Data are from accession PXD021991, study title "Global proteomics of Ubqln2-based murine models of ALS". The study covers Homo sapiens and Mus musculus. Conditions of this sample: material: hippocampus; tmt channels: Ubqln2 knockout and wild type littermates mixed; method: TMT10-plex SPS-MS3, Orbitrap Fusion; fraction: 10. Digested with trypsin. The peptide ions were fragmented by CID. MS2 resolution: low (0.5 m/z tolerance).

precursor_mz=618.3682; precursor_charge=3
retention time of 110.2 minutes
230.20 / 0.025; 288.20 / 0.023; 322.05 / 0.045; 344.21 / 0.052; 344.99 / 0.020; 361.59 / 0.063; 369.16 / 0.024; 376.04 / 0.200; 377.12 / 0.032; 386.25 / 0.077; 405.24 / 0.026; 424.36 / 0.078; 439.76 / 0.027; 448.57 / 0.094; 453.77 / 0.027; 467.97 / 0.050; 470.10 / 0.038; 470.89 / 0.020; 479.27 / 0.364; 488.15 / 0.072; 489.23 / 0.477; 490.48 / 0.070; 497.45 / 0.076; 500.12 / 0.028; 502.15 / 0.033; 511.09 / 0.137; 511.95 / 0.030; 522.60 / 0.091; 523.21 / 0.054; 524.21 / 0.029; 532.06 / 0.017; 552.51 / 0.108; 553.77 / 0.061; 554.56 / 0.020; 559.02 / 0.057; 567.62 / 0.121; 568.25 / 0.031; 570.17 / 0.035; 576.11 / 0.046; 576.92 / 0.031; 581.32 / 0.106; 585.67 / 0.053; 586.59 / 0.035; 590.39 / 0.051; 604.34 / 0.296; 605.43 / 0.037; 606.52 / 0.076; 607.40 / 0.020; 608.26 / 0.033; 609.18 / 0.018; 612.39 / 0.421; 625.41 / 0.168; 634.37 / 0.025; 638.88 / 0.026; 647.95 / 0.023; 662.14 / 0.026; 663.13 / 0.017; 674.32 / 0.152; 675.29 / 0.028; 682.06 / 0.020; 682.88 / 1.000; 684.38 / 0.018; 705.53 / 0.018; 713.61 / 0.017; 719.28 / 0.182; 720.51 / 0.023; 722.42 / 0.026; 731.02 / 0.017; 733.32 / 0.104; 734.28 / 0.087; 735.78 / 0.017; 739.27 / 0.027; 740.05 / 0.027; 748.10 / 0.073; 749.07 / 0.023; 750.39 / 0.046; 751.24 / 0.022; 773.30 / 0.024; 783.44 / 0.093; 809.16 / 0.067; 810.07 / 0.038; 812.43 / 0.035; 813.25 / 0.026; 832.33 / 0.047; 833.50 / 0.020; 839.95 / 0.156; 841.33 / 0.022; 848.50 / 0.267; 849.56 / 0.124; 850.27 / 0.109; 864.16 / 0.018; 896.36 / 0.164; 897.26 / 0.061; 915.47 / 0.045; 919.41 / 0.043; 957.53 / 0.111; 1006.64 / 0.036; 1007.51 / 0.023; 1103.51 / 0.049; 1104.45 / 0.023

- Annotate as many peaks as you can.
  y1 +K(tmt) at 376.04 | y2 +L at 489.23 | y3 +D at 604.34 | y4 +D at 719.28 | y5 +L at 832.33 | y6 +S at 919.41 | y8 +PS at 1103.51 | y8++ at 552.51 | b1 +(tmt)-R at 386.25 | b5 at 750.39 | b8++ +PSS at 511.09 | b9++ +L at 567.62 | b10++ +D at 625.41 | b11++ +D at 682.88 | b5-NH3 at 733.32 | b11-NH3++ or b11-H2O++ at 674.32 | parent-H2O+++ at 612.39 | y1 13C at 377.12 | y3 13C at 605.43 | b5 13C at 751.24 | y5 13C at 833.50 | y8 13C at 1104.45

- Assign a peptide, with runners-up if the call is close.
  (tmt)-RPGPLPSSLDDLK(tmt)
Posterior probability: 0.99

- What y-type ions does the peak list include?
  y1, y2, y3, y4, y5, y6 and y8.

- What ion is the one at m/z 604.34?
  The m/z 604.34 peak is y3, meaning the last 3 residues (DLK), charge 1+.

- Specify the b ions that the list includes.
  b1, b5, b8, b9, b10 and b11.

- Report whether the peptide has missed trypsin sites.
  Missed sites: 0.